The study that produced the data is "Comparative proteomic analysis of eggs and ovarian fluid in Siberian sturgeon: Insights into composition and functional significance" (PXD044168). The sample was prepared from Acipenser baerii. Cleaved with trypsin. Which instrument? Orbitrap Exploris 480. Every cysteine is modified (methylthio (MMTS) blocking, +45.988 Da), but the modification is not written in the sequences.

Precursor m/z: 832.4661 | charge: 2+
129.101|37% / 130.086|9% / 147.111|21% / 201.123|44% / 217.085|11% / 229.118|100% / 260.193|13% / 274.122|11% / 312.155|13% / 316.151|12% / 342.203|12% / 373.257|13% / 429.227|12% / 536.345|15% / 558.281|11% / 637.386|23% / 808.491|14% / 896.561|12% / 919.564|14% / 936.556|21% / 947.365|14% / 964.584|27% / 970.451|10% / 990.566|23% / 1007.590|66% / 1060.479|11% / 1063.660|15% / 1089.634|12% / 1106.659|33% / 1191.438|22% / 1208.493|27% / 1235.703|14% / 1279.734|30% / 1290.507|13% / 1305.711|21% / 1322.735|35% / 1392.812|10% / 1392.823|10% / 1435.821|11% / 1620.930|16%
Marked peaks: y1 147.111; y2 260.193; y4 536.345; y5 637.386; y6 808.491; y7 936.556; y8 1007.590; y9 1106.659; y10 1235.703; y11 1322.735; y12 1435.821; b2 229.118; b3 342.203; b5 558.281; y1-NH3 130.086; y8-NH3 990.566; y9-NH3 1089.634; y11-NH3 1305.711; a2 201.123; int(SEV) 316.151
What it could be:
1) VEISEVAQK[+43.0058]TYLLK [90%]
Elemental formula: C75H126N18O24
Calculated mass: 1662.9192 Da
Matched intensity: 61%
Backbone bonds with an ion: 11 of 13
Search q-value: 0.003